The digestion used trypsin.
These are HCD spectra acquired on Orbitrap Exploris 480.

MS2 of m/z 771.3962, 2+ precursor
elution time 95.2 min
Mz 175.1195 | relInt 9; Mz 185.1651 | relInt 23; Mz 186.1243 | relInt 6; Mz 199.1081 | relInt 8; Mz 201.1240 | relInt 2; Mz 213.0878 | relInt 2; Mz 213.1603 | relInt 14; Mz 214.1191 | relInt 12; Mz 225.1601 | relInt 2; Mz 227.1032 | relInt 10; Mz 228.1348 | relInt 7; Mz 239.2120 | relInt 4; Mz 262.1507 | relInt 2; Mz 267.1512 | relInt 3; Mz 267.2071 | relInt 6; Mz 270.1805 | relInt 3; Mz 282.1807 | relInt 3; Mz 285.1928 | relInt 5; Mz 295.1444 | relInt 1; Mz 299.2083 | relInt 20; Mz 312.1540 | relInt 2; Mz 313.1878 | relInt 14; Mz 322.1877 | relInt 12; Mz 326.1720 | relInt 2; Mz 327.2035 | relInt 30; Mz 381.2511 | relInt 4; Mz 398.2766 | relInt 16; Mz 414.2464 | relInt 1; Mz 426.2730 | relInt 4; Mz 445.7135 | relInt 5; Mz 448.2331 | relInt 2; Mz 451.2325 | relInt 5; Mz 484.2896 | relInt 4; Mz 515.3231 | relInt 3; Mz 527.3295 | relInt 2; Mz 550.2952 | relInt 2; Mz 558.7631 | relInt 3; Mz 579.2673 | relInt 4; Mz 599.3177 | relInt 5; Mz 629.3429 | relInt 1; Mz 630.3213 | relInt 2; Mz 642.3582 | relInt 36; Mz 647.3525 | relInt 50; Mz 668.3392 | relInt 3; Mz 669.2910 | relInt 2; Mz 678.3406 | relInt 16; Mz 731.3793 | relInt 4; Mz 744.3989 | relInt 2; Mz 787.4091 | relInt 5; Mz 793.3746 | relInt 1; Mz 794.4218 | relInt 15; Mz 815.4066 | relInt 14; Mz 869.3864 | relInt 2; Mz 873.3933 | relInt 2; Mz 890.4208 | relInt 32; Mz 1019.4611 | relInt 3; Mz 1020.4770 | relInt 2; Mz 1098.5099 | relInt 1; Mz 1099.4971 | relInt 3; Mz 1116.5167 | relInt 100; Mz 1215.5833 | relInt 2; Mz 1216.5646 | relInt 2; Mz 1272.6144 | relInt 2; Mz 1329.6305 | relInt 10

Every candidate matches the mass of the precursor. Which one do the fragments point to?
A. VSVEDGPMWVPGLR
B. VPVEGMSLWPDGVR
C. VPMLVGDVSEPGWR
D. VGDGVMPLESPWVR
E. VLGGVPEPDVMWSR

E
Matching b and y ions: 2 for A, 1 for B, 1 for C, 1 for D and 18 for E.

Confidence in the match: near certain
Annotation:
175.12	y1
185.17	a2
199.11	internal-PE-CO
213.09	internal-PD
213.16	b2
214.12	internal-GGV
227.10	internal-PE
228.13	internal-LGG
262.15	y2
270.18	b3
299.21	a4
312.15	internal-PDV
326.17	internal-VPE
327.20	b4
398.28	a5
426.27	b5
445.71	y7²⁺
448.23	y3
558.76	y9²⁺
579.27	y4
669.29	internal-PEPDVM
678.34	y5
793.37	y6
873.39	y7-NH3
890.42	y7
1019.46	y8
1098.51	y9-H2O
1099.50	y9-NH3
1116.52	y9
1215.58	y10
1272.61	y11
1329.63	y12